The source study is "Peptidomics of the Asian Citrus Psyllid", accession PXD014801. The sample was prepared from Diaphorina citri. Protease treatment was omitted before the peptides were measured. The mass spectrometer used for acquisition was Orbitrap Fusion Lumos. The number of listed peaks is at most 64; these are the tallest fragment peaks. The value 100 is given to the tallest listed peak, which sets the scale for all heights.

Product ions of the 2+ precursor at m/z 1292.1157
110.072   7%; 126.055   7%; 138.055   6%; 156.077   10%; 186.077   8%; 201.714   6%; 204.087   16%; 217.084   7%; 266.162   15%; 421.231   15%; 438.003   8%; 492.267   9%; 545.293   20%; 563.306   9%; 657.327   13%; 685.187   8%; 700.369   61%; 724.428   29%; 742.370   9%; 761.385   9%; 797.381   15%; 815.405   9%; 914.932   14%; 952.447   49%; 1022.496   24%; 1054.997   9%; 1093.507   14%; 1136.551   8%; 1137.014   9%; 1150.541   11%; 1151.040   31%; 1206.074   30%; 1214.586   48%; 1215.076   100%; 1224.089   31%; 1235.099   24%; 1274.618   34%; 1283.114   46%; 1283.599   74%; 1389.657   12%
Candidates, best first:
1. DTLQQAVHEATGHKDHDHAAHKH: 0.99
Formula: C108H163N39O36
Monoisotopic mass: 2582.2123 Da
Precursor mass error: +1.8 ppm
Bond coverage: 13 of 22
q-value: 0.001
Neutral mass: 2582.217 Da
Residues whose order the peaks leave open: D1-T2, L3-A6, V7-E9, G12-D15
Ions assigned: y1 156.077, y3 421.231, y4 492.267, y5 563.306, y6 700.369, y7 815.405, y8 952.447, y12 1389.657, b2 217.084, b6 657.327, b9 1022.496, b10 1093.507, b21++ 1150.541, b22++ 1214.586, y2-H2O 266.162, y7-H2O 797.381, y19-NH3++ 1054.997, b22-NH3++ 1206.074, precursor-H2O++ 1283.114, precursor-NH3++ 1283.599, Imm-H 110.072